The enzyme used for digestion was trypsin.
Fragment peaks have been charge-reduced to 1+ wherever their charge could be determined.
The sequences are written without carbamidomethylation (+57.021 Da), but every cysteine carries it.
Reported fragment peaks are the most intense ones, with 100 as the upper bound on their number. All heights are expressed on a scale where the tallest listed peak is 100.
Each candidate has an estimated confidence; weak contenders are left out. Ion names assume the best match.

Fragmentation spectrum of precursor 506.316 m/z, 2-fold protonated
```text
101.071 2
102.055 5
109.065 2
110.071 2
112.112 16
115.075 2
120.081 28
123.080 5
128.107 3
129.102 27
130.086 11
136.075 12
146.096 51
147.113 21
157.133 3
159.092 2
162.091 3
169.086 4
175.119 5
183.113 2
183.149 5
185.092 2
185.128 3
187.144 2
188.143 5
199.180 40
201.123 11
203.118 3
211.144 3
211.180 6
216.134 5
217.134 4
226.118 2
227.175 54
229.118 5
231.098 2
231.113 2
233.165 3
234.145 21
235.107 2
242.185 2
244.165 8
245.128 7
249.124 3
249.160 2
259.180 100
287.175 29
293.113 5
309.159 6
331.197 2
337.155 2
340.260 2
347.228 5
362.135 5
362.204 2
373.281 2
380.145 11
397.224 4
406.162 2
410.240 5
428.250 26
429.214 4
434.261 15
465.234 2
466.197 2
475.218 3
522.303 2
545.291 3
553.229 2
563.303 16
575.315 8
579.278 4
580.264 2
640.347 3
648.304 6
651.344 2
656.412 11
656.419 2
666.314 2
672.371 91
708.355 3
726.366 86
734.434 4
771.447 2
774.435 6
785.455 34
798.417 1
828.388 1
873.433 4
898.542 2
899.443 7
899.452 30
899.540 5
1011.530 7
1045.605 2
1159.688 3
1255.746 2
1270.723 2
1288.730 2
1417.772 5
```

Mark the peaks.
ion	m/z
y1 +K	147.113
y2 +P	244.165
y3 +S	331.197
y4 +P	428.250
y5 +F	575.315
y6 +P	672.371
y7 +L	785.455
y8 +L	898.542
b2 +LL	227.175
b3 +L	340.260
y1-H2O	129.102
y1-NH3	130.086
y4-H2O	410.240
a2	199.180
internal PFPS	429.214
Imm-F	120.081

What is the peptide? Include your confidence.
LLLPFPSPK
Confidence in the match: near certain, 99%
Next best: -

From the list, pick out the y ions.
y1, y2, y3, y4, y5, y6, y7 and y8.

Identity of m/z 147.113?
m/z 147.113 corresponds to y1, i.e. the last residue (K), charge 1+.

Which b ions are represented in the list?
b2 and b3.

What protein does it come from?
Squalene monooxygenase (LOC104211864, A0A1U7V2X2, Nicotiana sylvestris), residues 474 to 482 (other genes whose proteins hold it: 1).